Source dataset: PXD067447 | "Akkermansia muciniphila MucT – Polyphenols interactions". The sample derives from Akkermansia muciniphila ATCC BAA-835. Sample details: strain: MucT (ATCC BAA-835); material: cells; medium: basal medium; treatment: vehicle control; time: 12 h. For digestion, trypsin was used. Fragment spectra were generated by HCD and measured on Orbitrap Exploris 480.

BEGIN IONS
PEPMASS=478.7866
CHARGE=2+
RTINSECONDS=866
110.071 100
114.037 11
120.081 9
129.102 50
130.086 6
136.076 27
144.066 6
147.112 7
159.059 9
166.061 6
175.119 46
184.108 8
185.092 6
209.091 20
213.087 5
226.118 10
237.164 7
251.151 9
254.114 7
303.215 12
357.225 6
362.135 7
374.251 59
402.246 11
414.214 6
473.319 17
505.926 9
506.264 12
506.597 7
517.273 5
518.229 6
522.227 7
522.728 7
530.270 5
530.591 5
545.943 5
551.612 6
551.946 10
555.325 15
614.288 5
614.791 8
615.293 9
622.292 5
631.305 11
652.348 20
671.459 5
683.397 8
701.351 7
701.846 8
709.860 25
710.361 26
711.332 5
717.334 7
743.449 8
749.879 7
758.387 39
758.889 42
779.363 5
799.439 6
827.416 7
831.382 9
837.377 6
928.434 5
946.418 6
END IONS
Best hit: GRLLDQVR
Chance of being right: 0.90
Modified residues: none | Calculated mass: 955.5563 Da | Precursor error: +2.4 ppm | Matched intensity: 9% | Cleavages seen: 3 of 7 | From protein: Uncharacterized protein (Amuc_0976, B2UQS3) | Location: 136-143 | Protein's organism: Akkermansia muciniphila | Residues the ladder does not order: G1-L4, Q6-V7
What each peak is:
- y1, 175.119
- y3, 402.246
- y4, 517.273
- b5, 555.325